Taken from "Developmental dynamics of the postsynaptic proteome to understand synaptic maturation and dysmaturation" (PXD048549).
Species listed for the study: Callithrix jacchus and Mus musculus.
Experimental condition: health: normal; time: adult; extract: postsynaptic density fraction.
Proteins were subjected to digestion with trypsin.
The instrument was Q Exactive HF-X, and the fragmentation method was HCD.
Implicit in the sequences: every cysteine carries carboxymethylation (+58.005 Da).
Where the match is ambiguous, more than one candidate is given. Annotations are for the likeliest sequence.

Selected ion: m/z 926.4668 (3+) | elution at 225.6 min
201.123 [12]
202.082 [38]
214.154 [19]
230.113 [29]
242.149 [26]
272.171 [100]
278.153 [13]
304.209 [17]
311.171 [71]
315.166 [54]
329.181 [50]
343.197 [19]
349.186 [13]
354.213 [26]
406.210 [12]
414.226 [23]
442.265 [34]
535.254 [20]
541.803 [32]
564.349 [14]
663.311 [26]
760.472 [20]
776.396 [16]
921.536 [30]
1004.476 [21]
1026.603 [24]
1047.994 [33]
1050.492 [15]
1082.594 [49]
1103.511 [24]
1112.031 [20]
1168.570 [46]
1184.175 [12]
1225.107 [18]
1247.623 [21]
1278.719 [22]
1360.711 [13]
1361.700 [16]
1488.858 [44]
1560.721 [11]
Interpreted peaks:
311.171 b3-H2O
329.181 b3
1168.570 y19²⁺
442.265 b4
1047.994 y17²⁺
663.311 y5
1103.511 y18-NH3²⁺
1004.476 y16²⁺
535.254 y4
1112.031 y18²⁺
343.197 int TQI
1225.107 y20²⁺
776.396 y6
1050.492 y8
278.153 y2
406.210 y3
201.123 b2
Candidates:
1. VTQILQSPAFREDLECLIQEQMK [very high, 99%]
Modified residues: only the fixed ones
Chemical formula: C120H197N31O40S2
Calculated monoisotopic mass: 2776.3776 Da
Mass error: +0.4 ppm
Bonds covered: 12 of 22
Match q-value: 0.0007
Residues the ladder does not order: V1-T2, P8-E15, C16-L17, M22-K23